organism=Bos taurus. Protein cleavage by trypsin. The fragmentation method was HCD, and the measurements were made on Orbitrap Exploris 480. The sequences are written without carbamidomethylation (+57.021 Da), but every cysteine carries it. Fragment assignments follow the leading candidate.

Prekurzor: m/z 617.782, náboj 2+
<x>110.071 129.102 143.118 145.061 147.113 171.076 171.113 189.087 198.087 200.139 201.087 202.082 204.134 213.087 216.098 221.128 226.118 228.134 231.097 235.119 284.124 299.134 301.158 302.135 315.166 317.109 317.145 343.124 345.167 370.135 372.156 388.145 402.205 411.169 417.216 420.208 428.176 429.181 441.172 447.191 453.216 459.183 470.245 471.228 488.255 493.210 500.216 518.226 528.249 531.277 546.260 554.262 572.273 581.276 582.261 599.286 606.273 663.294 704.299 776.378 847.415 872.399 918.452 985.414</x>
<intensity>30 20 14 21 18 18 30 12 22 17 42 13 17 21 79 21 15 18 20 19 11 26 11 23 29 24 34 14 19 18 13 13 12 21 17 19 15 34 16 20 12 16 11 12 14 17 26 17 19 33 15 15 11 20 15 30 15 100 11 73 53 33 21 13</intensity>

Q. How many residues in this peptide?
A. The peptide has 14 residues.

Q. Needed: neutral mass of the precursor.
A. 1233.549 Da, where the mass equals 2 times (m/z − 1.00728).

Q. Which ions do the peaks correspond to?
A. 147.113 -> y1 +K, 204.134 -> y2 +G, 420.208 -> y4 +SE, 606.273 -> y6 +GE, 663.294 -> y7 +G, 776.378 -> y8 +L, 847.415 -> y9 +A, 918.452 -> y10 +A, 145.061 -> b2 +SG, 202.082 -> b3 +G, 317.109 -> b4 +D, 388.145 -> b5 +A, 459.183 -> b6 +A, 572.273 -> b7 +L, 129.102 -> y1-H2O, 315.166 -> y3-H2O, 370.135 -> b5-H2O, 441.172 -> b6-H2O, 554.262 -> b7-H2O, 228.134 -> int. LGG

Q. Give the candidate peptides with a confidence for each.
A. SGGDAALGGESEGK (firm, 99%)